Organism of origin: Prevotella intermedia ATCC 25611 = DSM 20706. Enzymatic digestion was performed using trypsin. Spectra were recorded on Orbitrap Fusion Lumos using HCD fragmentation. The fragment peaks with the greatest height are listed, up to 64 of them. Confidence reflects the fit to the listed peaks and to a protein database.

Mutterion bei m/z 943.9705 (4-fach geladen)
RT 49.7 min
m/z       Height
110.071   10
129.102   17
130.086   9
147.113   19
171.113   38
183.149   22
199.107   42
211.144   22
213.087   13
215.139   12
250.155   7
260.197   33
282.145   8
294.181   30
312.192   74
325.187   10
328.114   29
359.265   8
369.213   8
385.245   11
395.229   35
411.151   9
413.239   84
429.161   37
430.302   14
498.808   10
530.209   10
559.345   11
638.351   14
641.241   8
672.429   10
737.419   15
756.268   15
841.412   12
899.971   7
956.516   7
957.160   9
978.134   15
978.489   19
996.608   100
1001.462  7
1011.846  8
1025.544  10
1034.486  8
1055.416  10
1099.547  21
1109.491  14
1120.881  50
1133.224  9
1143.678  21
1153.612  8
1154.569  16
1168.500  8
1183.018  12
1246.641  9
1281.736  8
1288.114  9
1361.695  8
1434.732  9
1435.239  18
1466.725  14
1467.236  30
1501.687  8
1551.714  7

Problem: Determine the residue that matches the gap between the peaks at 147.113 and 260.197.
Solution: That is a gap of 113.084, so it matches leucine or isoleucine (L/I) (residue mass 113.084).

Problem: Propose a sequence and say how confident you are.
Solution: TPITPDDTPDDIADKEHILEM[+15.9949]EHFPQVIEAVLK - secure

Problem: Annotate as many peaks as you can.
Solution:
y9	996.608
b4	413.239
b3	312.192
y29+++	1120.881
b2	199.107
a2	171.113
int(TPDD)	429.161
b4-H2O	395.229
y2	260.197
b3-H2O	294.181
int(PDD)	328.114
int(PI-CO)	183.149
int(PI)	211.144
y10	1143.678
y1	147.113
y1-H2O	129.102
y30+++	1154.569
int(PQVIEA)	638.351
y4	430.302
int(PD)	213.087
int(IT)	215.139
a4	385.245
y5	559.345
y9++	498.808
int(PQV)	325.187
imm H	110.071
y6	672.429
y1-NH3	130.086
y21++	1246.641
y26+++	1011.846
int(PDDTPD)	641.241
b11	1168.500
y3	359.265
b26++	1501.687
b27+++	1034.486
y19++	1153.612
y15++	899.971
y16++	956.516
b26+++	1001.462

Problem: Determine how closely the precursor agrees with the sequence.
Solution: Taking 943.9711 as the calculated m/z, the error equals -0.6 ppm.

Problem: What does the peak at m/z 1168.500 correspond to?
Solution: m/z 1168.500 = b11; the first 11 residues (TPITPDDTPDD), charge 1+.

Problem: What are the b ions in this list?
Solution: b2, b3, b4, b11, b26 and b27.

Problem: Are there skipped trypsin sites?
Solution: 1 missed: after K15.